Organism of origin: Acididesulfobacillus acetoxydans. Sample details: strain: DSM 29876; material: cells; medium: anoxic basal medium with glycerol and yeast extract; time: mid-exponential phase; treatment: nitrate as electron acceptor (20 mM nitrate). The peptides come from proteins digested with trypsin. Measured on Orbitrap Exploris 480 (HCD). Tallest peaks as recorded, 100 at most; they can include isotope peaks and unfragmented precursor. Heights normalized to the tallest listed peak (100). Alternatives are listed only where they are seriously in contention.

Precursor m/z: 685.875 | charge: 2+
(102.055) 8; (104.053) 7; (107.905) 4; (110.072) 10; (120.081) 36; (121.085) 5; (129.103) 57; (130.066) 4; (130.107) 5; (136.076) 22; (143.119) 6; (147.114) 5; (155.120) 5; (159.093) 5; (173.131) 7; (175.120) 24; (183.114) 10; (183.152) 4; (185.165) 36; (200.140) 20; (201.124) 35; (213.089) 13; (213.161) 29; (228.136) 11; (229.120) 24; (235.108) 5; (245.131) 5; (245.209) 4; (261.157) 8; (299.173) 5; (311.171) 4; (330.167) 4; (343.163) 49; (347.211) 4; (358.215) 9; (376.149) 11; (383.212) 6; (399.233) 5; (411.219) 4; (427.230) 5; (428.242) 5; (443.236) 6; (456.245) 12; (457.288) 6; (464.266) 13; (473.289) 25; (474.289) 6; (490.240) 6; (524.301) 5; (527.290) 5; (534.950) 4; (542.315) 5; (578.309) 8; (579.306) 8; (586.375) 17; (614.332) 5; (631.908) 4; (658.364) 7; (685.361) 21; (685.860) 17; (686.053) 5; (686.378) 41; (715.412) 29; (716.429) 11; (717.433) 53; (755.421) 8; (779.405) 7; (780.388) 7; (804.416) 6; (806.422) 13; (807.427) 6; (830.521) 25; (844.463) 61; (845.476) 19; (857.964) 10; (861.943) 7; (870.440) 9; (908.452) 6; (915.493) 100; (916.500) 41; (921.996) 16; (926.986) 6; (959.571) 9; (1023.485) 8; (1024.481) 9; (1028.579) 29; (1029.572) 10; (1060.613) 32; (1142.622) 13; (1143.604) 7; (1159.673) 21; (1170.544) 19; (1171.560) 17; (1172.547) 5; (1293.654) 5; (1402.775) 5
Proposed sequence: DLNLAEELGQLR, probability 0.99
Calculated mass: 1369.7201 Da
Matched intensity: 36%
Bond coverage: 8 of 11
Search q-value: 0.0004
Protein match: Collagenase-like protease (DEACI_0611, A0A8S0Y1U2)
Location: 248-259
Order taken from the database: D1-L2, G9-L11
Annotation: 102.055 Imm-E | 175.120 y1 | 201.124 a2 | 229.120 b2 | 299.173 int NLA | 343.163 b3 | 358.215 y6^2 | 399.233 y3-17 | 456.245 b4 | 473.289 y4 | 474.289 y4 isotope | 527.290 b5 | 586.375 y5 | 715.412 y6 | 844.463 y7 | 915.493 y8 | 916.500 y8 isotope | 1028.579 y9 | 1142.622 y10
Another precursor seems to contribute: AKFDETVDAAFR, charge 2, m/z 685.34; its peaks: 200.140 b2 | 347.211 b3 | 464.266 y4 | 779.405 y7 | 908.452 y8 | 1023.485 y9 | 1170.544 y10